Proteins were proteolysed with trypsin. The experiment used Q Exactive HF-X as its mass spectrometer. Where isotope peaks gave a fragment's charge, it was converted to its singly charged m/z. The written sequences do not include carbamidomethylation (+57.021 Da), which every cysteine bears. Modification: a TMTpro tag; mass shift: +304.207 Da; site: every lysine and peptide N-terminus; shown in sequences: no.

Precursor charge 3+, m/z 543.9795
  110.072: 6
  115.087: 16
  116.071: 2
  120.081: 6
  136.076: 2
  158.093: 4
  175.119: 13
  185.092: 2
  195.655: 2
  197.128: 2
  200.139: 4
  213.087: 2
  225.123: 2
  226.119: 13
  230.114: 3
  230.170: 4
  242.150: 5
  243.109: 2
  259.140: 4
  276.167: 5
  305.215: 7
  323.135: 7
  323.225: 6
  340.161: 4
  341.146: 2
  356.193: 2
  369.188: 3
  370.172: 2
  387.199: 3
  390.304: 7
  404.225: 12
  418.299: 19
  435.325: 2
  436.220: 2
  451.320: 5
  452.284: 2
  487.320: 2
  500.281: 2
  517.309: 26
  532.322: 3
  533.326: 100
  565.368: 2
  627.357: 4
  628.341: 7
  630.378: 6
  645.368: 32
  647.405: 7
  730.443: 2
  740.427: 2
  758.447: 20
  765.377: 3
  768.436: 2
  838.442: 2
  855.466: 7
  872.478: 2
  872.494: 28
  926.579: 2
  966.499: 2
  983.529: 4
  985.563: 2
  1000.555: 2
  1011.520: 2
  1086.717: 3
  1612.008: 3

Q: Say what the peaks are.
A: {"175.12": "y1", "276.17": "y2", "404.23": "y3", "517.31": "y4", "645.37": "y5", "872.49": "y7", "1000.56": "y8", "418.30": "b1", "533.33": "b2", "630.38": "b3", "872.48": "b5", "985.56": "b6", "158.09": "y1-NH3", "259.14": "y2-NH3", "387.20": "y3-NH3", "500.28": "y4-NH3", "627.36": "y5-H2O", "628.34": "y5-NH3", "983.53": "y8-NH3", "740.43": "b4-H2O", "390.30": "a1", "185.09": "int(DP-CO)", "213.09": "int(DP)", "226.12": "int(PQ)", "230.11": "int(QT)", "242.15": "int(LQ)", "243.11": "int(QN)", "340.16": "int(PQN)", "341.15": "int(DPQ)", "356.19": "int(QNL)", "305.22": "whole tag"}

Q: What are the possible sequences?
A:
1. IDPQNLQIQTR: 0.99

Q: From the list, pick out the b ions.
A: b1, b2, b3, b5 and b6.

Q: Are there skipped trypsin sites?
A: None present.